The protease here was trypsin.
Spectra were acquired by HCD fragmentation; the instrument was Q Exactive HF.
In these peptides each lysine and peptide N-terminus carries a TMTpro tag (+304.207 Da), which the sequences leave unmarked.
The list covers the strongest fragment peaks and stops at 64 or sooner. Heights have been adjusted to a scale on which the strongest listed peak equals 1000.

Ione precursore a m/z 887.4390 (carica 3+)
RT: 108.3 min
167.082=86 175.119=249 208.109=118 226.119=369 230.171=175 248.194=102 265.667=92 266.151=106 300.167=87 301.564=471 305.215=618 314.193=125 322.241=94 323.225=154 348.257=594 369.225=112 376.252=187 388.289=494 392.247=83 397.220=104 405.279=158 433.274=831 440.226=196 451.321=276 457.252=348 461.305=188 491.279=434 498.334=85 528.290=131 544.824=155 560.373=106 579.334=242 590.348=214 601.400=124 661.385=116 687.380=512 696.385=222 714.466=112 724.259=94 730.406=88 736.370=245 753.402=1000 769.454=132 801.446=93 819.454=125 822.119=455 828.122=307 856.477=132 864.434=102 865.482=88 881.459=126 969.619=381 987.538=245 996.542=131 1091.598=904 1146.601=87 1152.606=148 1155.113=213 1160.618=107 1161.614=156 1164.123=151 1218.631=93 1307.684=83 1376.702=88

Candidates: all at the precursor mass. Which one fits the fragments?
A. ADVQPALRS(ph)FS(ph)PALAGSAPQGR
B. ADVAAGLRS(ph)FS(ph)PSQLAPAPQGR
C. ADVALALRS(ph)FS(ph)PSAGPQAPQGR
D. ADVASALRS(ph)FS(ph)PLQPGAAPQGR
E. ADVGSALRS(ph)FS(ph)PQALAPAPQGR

The answer is ADVASALRS(ph)FS(ph)PLQPGAAPQGR, option D. Series b and y, matched ions: 7 for A, 8 for B, 9 for C, 13 for D and 7 for E.

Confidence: confident
Peak assignments: 175.119 is y1 | 457.252 is y4 | 528.290 is y5 | 300.167 is y6^2+ | 753.402 is y8 | 881.459 is y9 | 1091.598 is y11 | 376.252 is b1 | 491.279 is b2 | 590.348 is b3 | 661.385 is b4 | 819.454 is b6 | 544.824 is b8^2+ | 440.226 is y4-NH3 | 736.370 is y8-NH3 | 864.434 is y9-NH3 | 1160.618 is y12-H3PO4 | 1307.684 is y13-H3PO4 | 730.406 is b5-H2O | 801.446 is b6-H2O | 579.334 is b9-H3PO4^2+ | 348.257 is a1 | 226.119 is internal-PGA | 305.215 is cleaved tag